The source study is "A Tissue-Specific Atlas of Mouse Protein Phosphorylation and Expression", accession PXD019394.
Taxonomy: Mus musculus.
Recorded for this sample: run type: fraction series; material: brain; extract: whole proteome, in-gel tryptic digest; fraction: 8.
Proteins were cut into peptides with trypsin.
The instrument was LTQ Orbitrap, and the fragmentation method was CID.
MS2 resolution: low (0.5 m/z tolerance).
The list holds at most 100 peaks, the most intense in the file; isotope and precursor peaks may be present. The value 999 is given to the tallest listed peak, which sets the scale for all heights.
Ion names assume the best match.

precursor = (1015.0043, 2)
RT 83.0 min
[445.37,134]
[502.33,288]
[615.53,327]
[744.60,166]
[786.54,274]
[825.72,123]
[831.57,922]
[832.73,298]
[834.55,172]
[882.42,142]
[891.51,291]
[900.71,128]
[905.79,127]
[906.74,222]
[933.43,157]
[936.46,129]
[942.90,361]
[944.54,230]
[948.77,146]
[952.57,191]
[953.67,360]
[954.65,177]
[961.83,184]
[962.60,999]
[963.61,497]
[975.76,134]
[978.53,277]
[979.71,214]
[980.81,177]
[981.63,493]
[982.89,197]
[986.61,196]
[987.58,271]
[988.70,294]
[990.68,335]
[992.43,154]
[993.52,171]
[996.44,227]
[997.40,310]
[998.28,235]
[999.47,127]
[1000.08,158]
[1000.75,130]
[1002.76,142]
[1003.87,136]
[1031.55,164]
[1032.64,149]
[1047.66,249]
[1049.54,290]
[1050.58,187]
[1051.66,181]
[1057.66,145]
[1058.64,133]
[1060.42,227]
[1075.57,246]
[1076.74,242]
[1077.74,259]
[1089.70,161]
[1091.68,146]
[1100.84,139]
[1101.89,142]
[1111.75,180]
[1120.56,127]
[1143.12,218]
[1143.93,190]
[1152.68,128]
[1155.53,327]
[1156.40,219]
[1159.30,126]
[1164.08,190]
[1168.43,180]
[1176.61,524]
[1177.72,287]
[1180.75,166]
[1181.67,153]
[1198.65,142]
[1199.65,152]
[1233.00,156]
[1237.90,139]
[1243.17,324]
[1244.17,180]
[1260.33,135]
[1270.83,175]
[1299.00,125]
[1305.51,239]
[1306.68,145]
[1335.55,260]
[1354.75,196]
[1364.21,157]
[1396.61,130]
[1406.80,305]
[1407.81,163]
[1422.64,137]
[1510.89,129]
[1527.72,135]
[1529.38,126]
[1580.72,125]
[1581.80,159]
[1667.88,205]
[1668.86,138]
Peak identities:
m/z 445.37: y4
m/z 502.33: y5
m/z 615.53: y6
m/z 744.60: y7
m/z 831.57: y8
m/z 962.60: y9
m/z 1075.57: y10
m/z 1176.61: y11
m/z 1406.80: y13
m/z 1580.72: y14
m/z 1667.88: y15
m/z 834.55: y15++
m/z 1198.65: b10
m/z 1527.72: b13
m/z 944.54: y9-H2O
m/z 1057.66: y10-H2O
m/z 936.46: b8-H2O
m/z 1049.54: b9-H2O
m/z 1396.61: b12-H2O
m/z 832.73: y8 iso1
m/z 963.61: y9 iso1
m/z 1050.58: b9-H2O iso1
m/z 1177.72: y11 iso1
m/z 1407.81: y13 iso1
m/z 1668.86: y15 iso1
Rank 1: FTLSC(pam)TETLMSELGNIAK, 90%
PTMs: propionamide on C5
Mass error: +1.6 ppm
Bonds covered: 11 of 17
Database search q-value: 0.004
Protein match: Guanine deaminase (Gda, Q9R111)
Protein positions: 214-231
Organism: Mus musculus
Measured neutral mass: 2027.994 Da
Residues the ladder does not order: F1-L3, T6-E7, N15-K18